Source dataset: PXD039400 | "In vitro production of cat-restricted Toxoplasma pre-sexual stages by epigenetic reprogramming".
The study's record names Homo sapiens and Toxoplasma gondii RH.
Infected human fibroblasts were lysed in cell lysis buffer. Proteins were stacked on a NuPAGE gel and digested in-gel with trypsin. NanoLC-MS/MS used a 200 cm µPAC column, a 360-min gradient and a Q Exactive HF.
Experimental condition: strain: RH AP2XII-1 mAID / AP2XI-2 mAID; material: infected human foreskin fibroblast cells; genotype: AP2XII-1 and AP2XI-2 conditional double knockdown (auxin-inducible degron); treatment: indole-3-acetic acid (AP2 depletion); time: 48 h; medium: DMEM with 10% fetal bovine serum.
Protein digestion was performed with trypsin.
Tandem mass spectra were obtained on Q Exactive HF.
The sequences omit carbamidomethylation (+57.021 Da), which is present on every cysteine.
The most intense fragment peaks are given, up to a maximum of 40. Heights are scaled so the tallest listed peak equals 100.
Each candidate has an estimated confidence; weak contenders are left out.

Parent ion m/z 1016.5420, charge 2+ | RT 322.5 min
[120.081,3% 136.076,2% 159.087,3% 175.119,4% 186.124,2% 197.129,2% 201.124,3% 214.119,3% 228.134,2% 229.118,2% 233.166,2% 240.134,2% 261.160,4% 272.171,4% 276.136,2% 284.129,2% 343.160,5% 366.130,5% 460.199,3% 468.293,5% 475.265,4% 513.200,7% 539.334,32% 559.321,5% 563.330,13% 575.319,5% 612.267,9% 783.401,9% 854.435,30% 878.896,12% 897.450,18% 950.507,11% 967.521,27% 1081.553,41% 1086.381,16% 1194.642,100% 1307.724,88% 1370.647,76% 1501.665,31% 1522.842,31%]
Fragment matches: 120.081 [immonium F]; 136.076 [immonium Y]; 175.119 [y1]; 197.129 [int(PV)]; 228.134 [int(LN)]; 233.166 [a2]; 261.160 [b2]; 272.171 [y2]; 366.130 [int(SYD)]; 468.293 [y4]; 475.265 [y9-H2O 2+]; 513.200 [int(FSYD)]; 539.334 [y5]; 783.401 [y7]; 854.435 [y8]; 950.507 [y9-NH3]; 967.521 [y9]; 1081.553 [y10]; 1194.642 [y11]; 1307.724 [y12]
Putative peptide: IFSYDVILNLAEDAPVPR
Match confidence: 99%
Chemical formula: C94H146N22O28; Precursor mass error: +0.9 ppm; Bond coverage: 11 of 17; Measured neutral mass: 2031.069 Da; Order not shown by the fragments: I1-F2, S3-V6, E12-D13, P15-V16